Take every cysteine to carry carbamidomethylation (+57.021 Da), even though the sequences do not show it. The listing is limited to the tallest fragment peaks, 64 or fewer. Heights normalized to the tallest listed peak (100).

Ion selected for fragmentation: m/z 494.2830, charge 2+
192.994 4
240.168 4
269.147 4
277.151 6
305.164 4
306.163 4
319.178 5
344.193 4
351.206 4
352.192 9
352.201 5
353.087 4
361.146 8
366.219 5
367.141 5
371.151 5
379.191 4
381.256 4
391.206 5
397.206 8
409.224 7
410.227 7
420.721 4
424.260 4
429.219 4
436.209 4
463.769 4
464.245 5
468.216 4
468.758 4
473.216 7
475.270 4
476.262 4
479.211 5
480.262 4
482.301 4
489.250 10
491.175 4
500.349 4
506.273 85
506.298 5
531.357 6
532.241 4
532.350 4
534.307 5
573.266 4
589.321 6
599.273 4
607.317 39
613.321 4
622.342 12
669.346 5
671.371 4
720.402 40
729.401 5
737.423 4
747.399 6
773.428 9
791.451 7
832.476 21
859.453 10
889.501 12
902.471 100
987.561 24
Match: IPLGTM(ox)IAR
Estimated confidence: 0.30
Other possibilities: none
Observed mass: 986.551 Da
Peaks accounted for: {"381.256": "b4", "482.301": "b5", "489.250": "y4-NH3", "506.273": "y4", "589.321": "y5-H2O", "607.317": "y5", "987.561": "precursor"}

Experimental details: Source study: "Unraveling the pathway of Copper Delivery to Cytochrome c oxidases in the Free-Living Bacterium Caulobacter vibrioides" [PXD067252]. The sample is from Caulobacter vibrioides NA1000. Sample details: strain: NA1000; material: whole cells. Proteolysis: trypsin. Data were collected on timsTOF Pro.